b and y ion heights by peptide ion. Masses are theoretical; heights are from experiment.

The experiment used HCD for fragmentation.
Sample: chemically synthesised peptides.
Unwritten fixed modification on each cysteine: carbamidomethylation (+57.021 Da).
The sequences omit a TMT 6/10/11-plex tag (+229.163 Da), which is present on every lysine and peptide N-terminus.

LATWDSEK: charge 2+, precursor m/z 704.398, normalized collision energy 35
• 343.2543 → 820 "b(1)"
• 376.2757 → 530 "y(1)"
• 414.2914 → 600 "b(2)"
• 505.3183 → 140 "y(2)"
• 515.3391 → 450 "b(3)"
• 592.3503 → 1000 "y(3)"
• 701.4184 → 100 "b(4)"
• 707.3773 → 340 "y(4)"
• 816.4453 → 590 "b(5)"
• 893.4566 → 270 "y(5)"
• 903.4774 → 60 "b(6)"
• 994.5043 → 250 "y(6)"
• 1032.5199 → 90 "b(7)"
• 1065.5414 → 300 "y(7)"

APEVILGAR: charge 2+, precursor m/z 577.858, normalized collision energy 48
• 175.1190 → 1000 "y(1)"
• 246.1561 → 110 "y(2)"
• 301.2073 → 940 "b(1)"
• 303.1775 → 200 "y(3)"
• 398.2601 → 50 "b(2)"
• 416.2616 → 170 "y(4)"
• 527.3027 → 770 "b(3)"
• 529.3456 → 100 "y(5)"
• 626.3711 → 560 "b(4)"
• 628.4141 → 210 "y(6)"
• 739.4551 → 160 "b(5)"
• 757.4567 → 60 "y(7)"
• 852.5392 → 10 "b(6)"
• 854.5094 → 210 "y(8)"
• 909.5607 → 10 "b(7)"

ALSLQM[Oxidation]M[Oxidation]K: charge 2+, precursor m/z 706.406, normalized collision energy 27
• 301.2073 → 970 "b(1)"
• 376.2757 → 510 "y(1)"
• 414.2914 → 1000 "b(2)"
• 501.3234 → 600 "b(3)"
• 523.3112 → 180 "y(2)"
• 556.3063 → 140 "y(7)(2+)"
• 614.4075 → 720 "b(4)"
• 670.3466 → 310 "y(3)"
• 742.4661 → 480 "b(5)"
• 798.4051 → 290 "y(4)"
• 889.5015 → 110 "b(6)"
• 911.4892 → 150 "y(5)"
• 998.5212 → 340 "y(6)"
• 1111.6052 → 190 "y(7)"

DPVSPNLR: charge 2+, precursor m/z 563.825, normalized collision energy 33
• 175.1190 → 280 "y(1)"
• 288.2030 → 20 "y(2)"
• 345.1971 → 970 "b(1)"
• 391.7296 → 10 "y(7)(2+)"
• 442.2499 → 20 "b(2)"
• 499.2987 → 60 "y(4)"
• 541.3184 → 130 "b(3)"
• 586.3307 → 60 "y(5)"
• 628.3503 → 270 "b(4)"
• 685.3992 → 20 "y(6)"
• 782.4519 → 1000 "y(7)"
• 839.4460 → 160 "b(6)"
• 952.5301 → 80 "b(7)"

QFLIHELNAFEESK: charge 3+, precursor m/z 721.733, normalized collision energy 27
• 358.2288 → 20 "b(1)"
• 376.2757 → 110 "y(1)"
• 434.7657 → 280 "b(5)(2+)"
• 463.3078 → 270 "y(2)"
• 499.2870 → 780 "b(6)(2+)"
• 505.2972 → 20 "b(2)"
• 555.8291 → 420 "b(7)(2+)"
• 592.3503 → 340 "y(3)"
• 612.8505 → 660 "b(8)(2+)"
• 618.3813 → 90 "b(3)"
• 648.3691 → 1000 "b(9)(2+)"
• 716.8671 → 100 "y(10)(2+)"
• 721.3929 → 670 "y(4)"
• 721.9033 → 260 "b(10)(2+)"
• 731.4653 → 280 "b(4)"
• 773.4092 → 20 "y(11)(2+)"
• 786.4246 → 300 "b(11)(2+)"
• 850.9459 → 160 "b(12)(2+)"
• 868.4614 → 500 "y(5)"
• 894.4619 → 50 "b(13)(2+)"
• 903.4854 → 10 "y(13)(2+)"
• 939.4985 → 230 "y(6)"
• 997.5668 → 40 "b(6)"
• 1053.5414 → 290 "y(7)"
• 1110.6509 → 20 "b(7)"
• 1166.6255 → 120 "y(8)"
• 1295.6681 → 60 "y(9)"

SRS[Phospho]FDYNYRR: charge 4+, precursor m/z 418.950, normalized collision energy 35
• 175.1190 → 410 "y(1)"
• 237.1553 → 220 "b(2)(2+)"
• 247.6453 → 30 "y(3)(2+)"
• 304.6668 → 30 "y(4)(2+)"
• 317.2022 → 60 "b(1)"
• 320.6545 → 80 "b(3)(2+)"
• 345.1665 → 10 "y(7)(3+)"
• 386.1985 → 1000 "y(5)(2+)"
• 443.7119 → 300 "y(6)(2+)"
• 451.7022 → 230 "b(5)(2+)"
• 517.2462 → 260 "y(7)(2+)"
• 590.2553 → 20 "b(7)(2+)"

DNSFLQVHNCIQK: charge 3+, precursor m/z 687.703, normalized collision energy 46
• 345.1971 → 310 "b(1)"
• 376.2757 → 580 "y(1)"
• 459.2401 → 270 "b(2)"
• 504.3343 → 390 "y(2)"
• 546.2721 → 930 "b(3)"
• 585.8089 → 20 "b(8)(2+)"
• 617.4184 → 130 "y(3)"
• 693.3405 → 1000 "b(4)"
• 777.4490 → 110 "y(4)"
• 806.4246 → 450 "b(5)"
• 891.4919 → 90 "y(5)"
• 934.4832 → 310 "b(6)"
• 1028.5509 → 20 "y(6)"
• 1033.5516 → 60 "b(7)"

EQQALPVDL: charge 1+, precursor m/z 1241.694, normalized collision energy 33
• 359.2128 → 100 "b(1)"
• 443.2500 → 60 "y(4)"
• 487.2714 → 150 "b(2)"
• 556.3341 → 20 "y(5)"
• 615.3300 → 400 "b(3)"
• 686.3671 → 1000 "b(4)"
• 799.4511 → 970 "b(5)"
• 896.5039 → 30 "b(6)"
• 995.5723 → 60 "b(7)"
• 1110.5992 → 120 "b(8)"

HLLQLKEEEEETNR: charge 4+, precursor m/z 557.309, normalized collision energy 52
• 175.1190 → 140 "y(1)"
• 184.1182 → 60 "b(1)(2+)"
• 240.6602 → 20 "b(2)(2+)"
• 289.1619 → 40 "y(2)"
• 297.2023 → 10 "b(3)(2+)"
• 367.2291 → 1000 "b(1)"
• 390.2096 → 90 "y(3)"
• 480.3132 → 360 "b(2)"
• 519.2521 → 50 "y(4)"
• 593.3973 → 90 "b(3)"
• 648.2947 → 30 "y(5)"
• 721.4558 → 20 "b(4)"
• 777.3373 → 20 "y(6)"

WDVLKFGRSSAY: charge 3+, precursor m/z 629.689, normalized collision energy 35
• 182.0812 → 80 "y(1)"
• 253.1183 → 30 "y(2)"
• 416.2495 → 50 "b(1)"
• 531.2765 → 220 "b(2)"
• 550.8470 → 180 "b(5)(2+)"
• 572.8193 → 30 "y(8)(2+)"
• 624.3813 → 70 "b(6)(2+)"
• 629.3613 → 360 "y(9)(2+)"
• 630.3448 → 1000 "b(3)"
• 640.3049 → 30 "y(6)"
• 652.8920 → 40 "b(7)(2+)"
• 678.8955 → 230 "y(10)(2+)"
• 736.4089 → 70 "y(11)(2+)"
• 743.4290 → 30 "b(4)"
• 787.3734 → 40 "y(7)"
• 1144.6312 → 10 "y(8)"

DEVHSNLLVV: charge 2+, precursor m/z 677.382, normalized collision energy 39
• 217.1547 → 20 "y(2)"
• 345.1971 → 50 "b(1)"
• 399.2032 → 350 "b(5)(2+)"
• 456.2246 → 1000 "b(6)(2+)"
• 474.2397 → 210 "b(2)"
• 512.7667 → 360 "b(7)(2+)"
• 569.3087 → 20 "b(8)(2+)"
• 573.3082 → 370 "b(3)"
• 710.3671 → 90 "b(4)"
• 797.3991 → 20 "b(5)"
• 911.4420 → 30 "b(6)"

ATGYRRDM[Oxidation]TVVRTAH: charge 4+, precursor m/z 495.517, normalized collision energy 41
• 156.0768 → 1000 "y(1)"
• 227.1139 → 90 "y(2)"
• 292.1692 → 20 "y(5)(2+)"
• 301.2073 → 130 "b(1)"
• 312.1855 → 160 "b(6)(3+)"
• 328.1616 → 100 "y(3)"
• 341.7034 → 80 "y(6)(2+)"
• 350.5278 → 850 "b(7)(3+)"
• 389.7241 → 70 "b(5)(2+)"
• 392.2272 → 30 "y(7)(2+)"
• 399.5396 → 30 "b(8)(3+)"
• 402.2550 → 80 "b(2)"
• 433.2222 → 70 "b(9)(3+)"
• 459.2765 → 320 "b(3)"
• 466.2450 → 50 "b(10)(3+)"
• 467.7747 → 70 "b(6)(2+)"
• 484.2627 → 110 "y(4)"
• 525.2881 → 90 "b(7)(2+)"
• 583.3311 → 220 "y(5)"
• 622.3398 → 100 "b(4)"
• 682.3995 → 290 "y(6)"
• 783.4471 → 90 "y(7)"

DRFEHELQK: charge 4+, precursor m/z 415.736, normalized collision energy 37
• 251.1528 → 80 "b(2)(2+)"
• 305.4942 → 90 "b(5)(3+)"
• 324.6870 → 30 "b(3)(2+)"
• 345.1971 → 120 "b(1)"
• 348.5085 → 70 "b(6)(3+)"
• 376.2757 → 640 "y(1)"
• 386.2031 → 20 "b(7)(3+)"
• 389.2083 → 710 "b(4)(2+)"
• 457.7377 → 1000 "b(5)(2+)"
• 501.2982 → 10 "b(2)"
• 504.3343 → 440 "y(2)"
• 522.2590 → 590 "b(6)(2+)"
• 578.8011 → 60 "b(7)(2+)"
• 617.4184 → 60 "y(3)"
• 642.8303 → 10 "b(8)(2+)"
• 777.4092 → 80 "b(4)"
• 914.4682 → 10 "b(5)"